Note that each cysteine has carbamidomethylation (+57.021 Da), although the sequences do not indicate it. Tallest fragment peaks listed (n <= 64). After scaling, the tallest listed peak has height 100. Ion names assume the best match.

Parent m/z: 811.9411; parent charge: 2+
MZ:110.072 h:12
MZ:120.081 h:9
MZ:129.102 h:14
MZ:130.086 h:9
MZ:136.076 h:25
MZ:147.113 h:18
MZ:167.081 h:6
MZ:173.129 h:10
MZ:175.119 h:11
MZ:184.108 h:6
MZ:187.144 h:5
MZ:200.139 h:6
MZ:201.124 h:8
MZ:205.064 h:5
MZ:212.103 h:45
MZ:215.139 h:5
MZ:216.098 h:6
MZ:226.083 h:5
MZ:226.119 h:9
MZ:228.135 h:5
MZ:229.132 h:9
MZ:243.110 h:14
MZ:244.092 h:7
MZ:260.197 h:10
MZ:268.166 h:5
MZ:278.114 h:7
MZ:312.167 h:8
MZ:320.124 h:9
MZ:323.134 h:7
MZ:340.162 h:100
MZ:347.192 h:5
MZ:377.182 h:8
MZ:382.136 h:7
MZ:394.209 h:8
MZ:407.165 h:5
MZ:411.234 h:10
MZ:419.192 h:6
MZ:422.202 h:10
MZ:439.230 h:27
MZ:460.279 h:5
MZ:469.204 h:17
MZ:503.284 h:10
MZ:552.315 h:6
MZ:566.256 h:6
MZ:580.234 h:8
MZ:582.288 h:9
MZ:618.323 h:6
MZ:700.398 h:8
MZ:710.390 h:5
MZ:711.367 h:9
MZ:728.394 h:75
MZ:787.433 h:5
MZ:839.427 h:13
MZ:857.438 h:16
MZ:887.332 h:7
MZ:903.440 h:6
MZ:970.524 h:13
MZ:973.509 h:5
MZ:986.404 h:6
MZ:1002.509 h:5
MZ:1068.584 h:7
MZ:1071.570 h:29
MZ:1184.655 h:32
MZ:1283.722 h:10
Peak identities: 147.113 = y1; 260.197 = y2; 503.284 = y4; 728.394 = y6; 857.438 = y7; 970.524 = y8; 1071.570 = y9; 1184.655 = y10; 1283.722 = y11; 212.103 = b2; 340.162 = b3; 439.230 = b4; 552.315 = b5; 129.102 = y1-H2O; 130.086 = y1-NH3; 710.390 = y6-H2O; 711.367 = y6-NH3; 839.427 = y7-H2O; 323.134 = b3-NH3; 422.202 = b4-NH3; 184.108 = a2; 312.167 = a3; 411.234 = a4; 187.144 = internal-LT-CO; 200.139 = internal-QV-CO; 215.139 = internal-LT; 216.098 = internal-NE-CO; 226.083 = internal-NE-H2O; 226.119 = internal-PQ; 228.135 = internal-QV; 243.110 = internal-NQ; 244.092 = internal-NE; 469.204 = internal-EPQN; 582.288 = internal-PQNEL
Proposed sequence: PNQVLTIEPQNELK 0.99
PTMs: none; Mass error: +0.1 ppm; Share of listed intensity explained: 71%; Cleavages seen: 10 of 13; Residues whose order the peaks leave open: P1-N2, P9-Q10, N11-E12

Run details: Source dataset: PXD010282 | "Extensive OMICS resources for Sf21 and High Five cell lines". Species listed for the study: Spodoptera frugiperda and Trichoplusia ni. Sample details: strain: Sf21; material: cells; extract: tryptic peptides, high pH reversed-phase prefractionated; method: MaxQuant Andromeda peak list, HCD FTMS. The protease here was trypsin. The software merged each recognised isotope cluster into one peak at charge 1.